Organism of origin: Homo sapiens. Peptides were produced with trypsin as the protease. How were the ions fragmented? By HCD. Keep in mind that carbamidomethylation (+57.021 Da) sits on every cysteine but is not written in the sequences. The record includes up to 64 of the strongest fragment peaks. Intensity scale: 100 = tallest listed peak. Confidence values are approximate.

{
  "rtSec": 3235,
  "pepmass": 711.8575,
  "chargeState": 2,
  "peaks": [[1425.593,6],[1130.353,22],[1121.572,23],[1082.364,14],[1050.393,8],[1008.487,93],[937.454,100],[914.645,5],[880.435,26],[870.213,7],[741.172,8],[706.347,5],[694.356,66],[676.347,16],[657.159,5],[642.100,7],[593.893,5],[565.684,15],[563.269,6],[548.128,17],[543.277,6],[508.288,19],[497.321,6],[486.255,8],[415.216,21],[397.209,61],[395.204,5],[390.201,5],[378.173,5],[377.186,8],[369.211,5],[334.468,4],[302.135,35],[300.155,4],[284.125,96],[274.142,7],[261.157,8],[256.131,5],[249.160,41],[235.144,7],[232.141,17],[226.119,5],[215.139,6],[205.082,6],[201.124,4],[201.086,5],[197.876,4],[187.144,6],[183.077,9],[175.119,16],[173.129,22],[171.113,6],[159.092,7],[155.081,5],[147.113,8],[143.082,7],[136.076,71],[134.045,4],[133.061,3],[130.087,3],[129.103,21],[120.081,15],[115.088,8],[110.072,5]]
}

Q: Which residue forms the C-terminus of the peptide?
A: R, that is, arginine.

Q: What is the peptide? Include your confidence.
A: [+42.0106]-SATLAGWGELYGR (near certain)

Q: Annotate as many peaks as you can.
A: 175.119 y1, 232.141 y2, 395.204 y3, 508.288 y4, 694.356 y6, 880.435 y7, 937.454 y8, 1008.487 y9, 1121.572 y10, 201.086 b2, 302.135 b3, 415.216 b4, 486.255 b5, 543.277 b6, 378.173 y3-NH3, 676.347 y6-H2O, 183.077 b2-H2O, 284.125 b3-H2O, 397.209 b4-H2O, 274.142 a3, 187.144 internal TL-CO, 215.139 internal TL, 300.155 internal GEL, 136.076 imm. Y, 159.092 imm. W

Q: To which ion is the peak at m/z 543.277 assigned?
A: The identity of the m/z 543.277 peak is b6: the first 6 residues (SATLAG), charge 1+.

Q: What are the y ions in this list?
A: y1, y2, y3, y4, y6, y7, y8, y9 and y10.

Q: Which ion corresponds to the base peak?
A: The peak at m/z 937.454 belongs to y8, i.e. the last 8 residues (GWGELYGR), charge 1+.